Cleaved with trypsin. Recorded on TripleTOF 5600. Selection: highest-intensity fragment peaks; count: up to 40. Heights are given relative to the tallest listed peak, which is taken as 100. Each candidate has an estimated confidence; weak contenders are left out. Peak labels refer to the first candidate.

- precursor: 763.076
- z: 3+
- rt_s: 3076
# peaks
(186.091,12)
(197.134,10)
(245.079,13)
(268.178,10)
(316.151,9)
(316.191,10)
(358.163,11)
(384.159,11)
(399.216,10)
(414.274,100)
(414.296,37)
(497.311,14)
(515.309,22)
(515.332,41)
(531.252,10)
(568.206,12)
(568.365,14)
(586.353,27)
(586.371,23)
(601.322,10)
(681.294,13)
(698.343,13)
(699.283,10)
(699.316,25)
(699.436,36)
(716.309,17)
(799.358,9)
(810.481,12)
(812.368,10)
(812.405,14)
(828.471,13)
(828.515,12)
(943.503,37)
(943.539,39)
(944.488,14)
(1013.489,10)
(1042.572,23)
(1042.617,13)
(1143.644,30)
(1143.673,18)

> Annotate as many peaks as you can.
b2 186.091
internal DE 245.079
internal TVD 316.151
internal DEI 358.163
b4-H2O 384.159
y4 414.274
y5-H2O 497.311
y5 515.309
y6-H2O 568.365
y6 586.353
b7-NH3 699.283
y7 699.436
b7 716.309
y8-H2O 810.481
b8-NH3 812.368
y8 828.471
y9 943.503
y18(2+) 943.539
b10-H2O 1013.489
y10 1042.572
y11 1143.644

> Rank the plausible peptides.
ANSESNIITTITVDEIATPGLK
How sure: almost certain, 99%